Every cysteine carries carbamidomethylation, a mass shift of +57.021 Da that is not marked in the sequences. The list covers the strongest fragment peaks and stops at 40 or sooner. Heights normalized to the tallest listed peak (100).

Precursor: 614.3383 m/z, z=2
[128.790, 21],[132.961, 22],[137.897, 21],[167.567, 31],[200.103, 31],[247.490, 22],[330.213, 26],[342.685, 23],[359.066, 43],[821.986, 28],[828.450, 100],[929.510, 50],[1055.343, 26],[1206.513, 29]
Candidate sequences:
* AAGVTPDDVRVK [90%]
Molecular formula: C52H90N16O18 | Theoretical neutral mass: 1226.6619 Da | Explained intensity: 38% | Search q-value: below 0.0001 | Measured neutral mass: 1226.662 Da | Stretches of unproven order: A1-G3, P6-K12
Assigned peaks: 200.103 = b3, 828.450 = y7, 929.510 = y8

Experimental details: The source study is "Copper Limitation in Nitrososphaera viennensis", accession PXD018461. The origin of the sample is Nitrososphaera viennensis EN76. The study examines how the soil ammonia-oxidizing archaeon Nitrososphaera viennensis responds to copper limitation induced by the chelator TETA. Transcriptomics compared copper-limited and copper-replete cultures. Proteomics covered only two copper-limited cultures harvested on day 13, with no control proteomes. Conditions of this sample: strain: EN76; material: cells; treatment: copper limitation (TETA chelator); time: 13 days; extract: TRIzol protein extract. Protease for the digest: trypsin. The measurements were made on Q Exactive Plus. The peak lists were processed by MaxQuant, which moves fragments of known charge to their 1+ m/z.